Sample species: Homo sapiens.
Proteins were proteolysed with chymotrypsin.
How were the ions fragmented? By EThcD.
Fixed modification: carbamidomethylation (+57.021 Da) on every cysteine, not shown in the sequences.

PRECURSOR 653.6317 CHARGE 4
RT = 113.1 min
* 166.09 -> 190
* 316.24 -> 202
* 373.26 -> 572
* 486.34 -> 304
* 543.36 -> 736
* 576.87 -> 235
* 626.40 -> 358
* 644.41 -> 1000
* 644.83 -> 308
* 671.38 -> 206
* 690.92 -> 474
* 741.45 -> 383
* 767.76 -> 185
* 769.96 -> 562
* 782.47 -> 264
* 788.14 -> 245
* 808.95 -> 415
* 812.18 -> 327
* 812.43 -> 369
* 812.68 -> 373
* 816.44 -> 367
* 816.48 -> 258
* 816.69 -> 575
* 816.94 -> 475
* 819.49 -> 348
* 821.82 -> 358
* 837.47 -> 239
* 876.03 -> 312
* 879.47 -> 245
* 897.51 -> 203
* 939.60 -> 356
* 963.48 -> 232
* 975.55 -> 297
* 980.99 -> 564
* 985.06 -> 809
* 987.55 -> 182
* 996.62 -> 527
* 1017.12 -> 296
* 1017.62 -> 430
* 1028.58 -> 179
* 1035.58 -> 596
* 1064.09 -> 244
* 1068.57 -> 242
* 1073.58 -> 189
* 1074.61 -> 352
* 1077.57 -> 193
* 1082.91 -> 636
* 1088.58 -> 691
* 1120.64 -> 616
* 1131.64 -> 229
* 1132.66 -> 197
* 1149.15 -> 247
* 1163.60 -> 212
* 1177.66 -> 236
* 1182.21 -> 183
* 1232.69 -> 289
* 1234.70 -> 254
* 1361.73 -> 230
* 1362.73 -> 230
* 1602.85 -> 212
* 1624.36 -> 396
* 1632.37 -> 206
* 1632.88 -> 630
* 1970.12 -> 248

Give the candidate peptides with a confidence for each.
1) KIGGIGTVPVGRVETGVLKPGMVVTF, firm, 99%

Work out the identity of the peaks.
166.09 y1, 316.24 c3, 373.26 c4, 486.34 c5, 543.36 c6, 576.87 c12 2+, 626.40 c13 2+, 644.41 c7, 690.92 c14 2+, 741.45 c15 2+, 769.96 c16 2+, 782.47 b24 3+, 788.14 c24 3+, 808.95 z15 2+, 819.49 c17 2+, 821.82 c25 3+, 837.47 z16 2+, 876.03 c18 2+, 939.60 c10, 975.55 z9, 985.06 z19 2+, 996.62 c11, 1017.12 c21 2+, 1017.62 c21 2+ iso1, 1035.58 z20 2+, 1064.09 z21 2+, 1074.61 z10, 1120.64 z22 2+, 1131.64 z11, 1149.15 z23 2+, 1177.66 z24 2+, 1232.69 z12, 1361.73 z13, 1362.73 z13+H, 1970.12 z19+H

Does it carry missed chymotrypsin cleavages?
The missed-cleavage count is 1, with no cut after L18.

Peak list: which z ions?
z9, z10, z11, z12, z13, z15, z16, z19, z20, z21, z22, z23 and z24.